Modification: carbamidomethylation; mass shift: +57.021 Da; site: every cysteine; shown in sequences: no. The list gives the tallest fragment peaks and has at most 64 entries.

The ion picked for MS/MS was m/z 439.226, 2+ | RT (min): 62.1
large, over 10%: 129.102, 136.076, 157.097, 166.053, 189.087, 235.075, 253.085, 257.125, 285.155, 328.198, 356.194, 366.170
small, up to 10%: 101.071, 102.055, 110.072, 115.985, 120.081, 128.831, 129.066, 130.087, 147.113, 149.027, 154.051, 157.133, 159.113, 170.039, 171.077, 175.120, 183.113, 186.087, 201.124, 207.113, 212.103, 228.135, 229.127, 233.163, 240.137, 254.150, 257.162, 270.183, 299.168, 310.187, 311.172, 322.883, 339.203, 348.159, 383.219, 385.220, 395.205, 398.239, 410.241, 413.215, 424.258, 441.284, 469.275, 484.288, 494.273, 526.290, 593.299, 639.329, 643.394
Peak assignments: 166.053 [y1], 253.085 [y2], 366.170 [y3], 593.299 [y6], 157.097 [b2], 228.135 [b3], 285.155 [b4], 356.194 [b5], 413.215 [b6], 102.055 [y1-CH4SO], 189.087 [y2-CH4SO], 235.075 [y2-H2O], 348.159 [y3-H2O], 395.205 [b6-H2O], 494.273 [b7-H2O], 129.102 [a2], 257.162 [a4], 328.198 [a5], 385.220 [a6], 101.071 [internal AG-CO], 129.066 [internal AG], 183.113 [internal IS-H2O], 186.087 [internal GAG], 201.124 [internal IS], 257.125 [internal AGAG], 270.183 [internal GVI]
Peptide candidates:
* GVAGAGVISM[+15.9949] [confident, 99%]
PTMs: oxidation on M10; Chemical formula: C36H64N10O13S; Bonds covered: 8 of 9; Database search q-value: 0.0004; Taxon: Saccharomyces cerevisiae; Measured neutral mass: 876.437 Da; Order not shown by the fragments: G1-V2

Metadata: Material from Saccharomyces cerevisiae was analysed. Conditions of this sample: material: mitochondria. Protease for the digest: trypsin. Recorded on Orbitrap Exploris 480.